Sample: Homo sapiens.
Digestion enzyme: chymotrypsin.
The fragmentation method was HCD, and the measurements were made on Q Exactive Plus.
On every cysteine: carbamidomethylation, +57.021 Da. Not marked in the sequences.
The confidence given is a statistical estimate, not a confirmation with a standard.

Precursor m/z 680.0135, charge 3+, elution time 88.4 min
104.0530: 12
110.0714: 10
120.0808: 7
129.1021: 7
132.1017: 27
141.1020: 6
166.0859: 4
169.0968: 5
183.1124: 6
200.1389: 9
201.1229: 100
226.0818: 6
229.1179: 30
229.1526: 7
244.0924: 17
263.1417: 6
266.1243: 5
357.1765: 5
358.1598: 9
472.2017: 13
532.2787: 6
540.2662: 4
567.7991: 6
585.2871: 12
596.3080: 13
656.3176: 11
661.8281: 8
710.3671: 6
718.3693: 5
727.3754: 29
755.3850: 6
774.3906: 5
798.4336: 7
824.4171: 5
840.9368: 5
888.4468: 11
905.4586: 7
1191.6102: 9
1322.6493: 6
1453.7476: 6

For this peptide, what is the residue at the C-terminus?
It is leucine or isoleucine (L/I).

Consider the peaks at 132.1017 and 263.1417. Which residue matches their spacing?
For a gap of 131.0400, the match is methionine (M), with residue mass 131.0405.

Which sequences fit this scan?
{"DLENLPASKDSIVHQAGML": "99%"}

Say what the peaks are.
  132.1017 y1
  263.1417 y2
  656.3176 y6
  755.3850 y7
  1453.7476 y14
  727.3754 y14++
  840.9368 y16++
  905.4586 y17++
  229.1179 b2
  358.1598 b3
  472.2017 b4
  585.2871 b5
  824.4171 b15++
  888.4468 b17++
  718.3693 y14-H2O++
  201.1229 a2
  141.1020 internal-PA-CO
  169.0968 internal-PA
  226.0818 internal-EN-H2O
  244.0924 internal-EN
  266.1243 internal-HQ
  357.1765 internal-LEN
  104.0530 imm M
  110.0714 imm H